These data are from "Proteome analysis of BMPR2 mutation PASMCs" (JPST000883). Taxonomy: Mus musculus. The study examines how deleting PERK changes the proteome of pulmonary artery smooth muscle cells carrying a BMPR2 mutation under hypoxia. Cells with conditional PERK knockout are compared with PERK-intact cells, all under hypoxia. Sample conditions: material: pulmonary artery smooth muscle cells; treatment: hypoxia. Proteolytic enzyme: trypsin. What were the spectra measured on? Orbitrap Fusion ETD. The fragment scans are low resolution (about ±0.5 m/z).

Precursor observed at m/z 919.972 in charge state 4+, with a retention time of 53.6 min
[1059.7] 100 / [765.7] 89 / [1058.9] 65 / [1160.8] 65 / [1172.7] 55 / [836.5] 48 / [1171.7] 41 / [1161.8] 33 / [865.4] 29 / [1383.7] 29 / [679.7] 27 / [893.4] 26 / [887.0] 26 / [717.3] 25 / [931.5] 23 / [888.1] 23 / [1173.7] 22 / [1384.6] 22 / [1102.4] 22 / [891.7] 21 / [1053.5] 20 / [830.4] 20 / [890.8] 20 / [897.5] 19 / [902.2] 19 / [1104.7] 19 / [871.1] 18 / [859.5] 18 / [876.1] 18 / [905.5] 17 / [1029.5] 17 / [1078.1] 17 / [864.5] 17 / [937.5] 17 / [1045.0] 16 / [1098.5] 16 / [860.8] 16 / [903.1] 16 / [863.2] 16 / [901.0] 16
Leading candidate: YGPQFTLQHVPDYRQNVYIPGSNATLTNAAGKR
Match confidence: 90%
Theoretical neutral mass: 3675.8546 Da
Matched intensity: 35%
Bonds covered: 7 of 32
Peak identities: 717.3 = y7, 765.7 = y21+++, 830.4 = y8, 836.5 = y23+++, 931.5 = y9, 1078.1 = y29+++, 1098.5 = y11-H2O, 1160.8 = b19++, 1171.7 = b10, 1383.7 = b12, 1384.6 = b12 isotope